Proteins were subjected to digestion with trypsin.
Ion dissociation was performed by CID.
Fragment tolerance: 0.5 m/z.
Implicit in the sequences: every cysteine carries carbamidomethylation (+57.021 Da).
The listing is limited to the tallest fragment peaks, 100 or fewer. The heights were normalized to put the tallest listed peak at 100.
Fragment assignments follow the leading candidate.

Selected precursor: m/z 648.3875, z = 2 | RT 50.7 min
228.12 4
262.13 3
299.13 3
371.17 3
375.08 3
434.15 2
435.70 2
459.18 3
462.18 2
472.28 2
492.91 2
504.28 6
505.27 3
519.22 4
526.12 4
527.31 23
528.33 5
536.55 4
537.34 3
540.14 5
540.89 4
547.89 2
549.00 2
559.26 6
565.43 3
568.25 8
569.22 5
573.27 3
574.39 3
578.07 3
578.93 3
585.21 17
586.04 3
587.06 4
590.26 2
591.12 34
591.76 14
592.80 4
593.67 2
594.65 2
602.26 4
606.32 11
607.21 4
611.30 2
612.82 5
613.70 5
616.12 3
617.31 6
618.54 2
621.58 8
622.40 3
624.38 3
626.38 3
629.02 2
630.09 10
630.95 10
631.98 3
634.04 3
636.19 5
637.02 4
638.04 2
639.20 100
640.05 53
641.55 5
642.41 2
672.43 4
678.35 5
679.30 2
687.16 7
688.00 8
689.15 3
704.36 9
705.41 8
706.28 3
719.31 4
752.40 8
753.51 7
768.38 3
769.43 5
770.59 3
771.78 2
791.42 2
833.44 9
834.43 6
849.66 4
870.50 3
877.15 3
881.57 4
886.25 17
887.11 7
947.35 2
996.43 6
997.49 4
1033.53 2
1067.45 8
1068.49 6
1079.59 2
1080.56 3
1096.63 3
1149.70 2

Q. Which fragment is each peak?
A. 527.31: y5, 881.57: y8 +QLL, 1096.63: y10 +SQ, 769.43: b7, 526.12: b5-NH3, 752.40: b7-NH3, 1033.53: b10-NH3, 639.20: p-H2O^2, 528.33: y5 13C, 770.59: b7 13C

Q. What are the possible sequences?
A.
1. QASQQLLPLAVK, probability 0.99

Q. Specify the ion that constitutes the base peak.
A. The ion p-H2O^2 gives the peak at m/z 639.20; it corresponds to the whole peptide after loss of water.

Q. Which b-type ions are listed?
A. b7.

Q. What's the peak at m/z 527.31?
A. The identity of the m/z 527.31 peak is y5: the last 5 residues (PLAVK), charge 1+.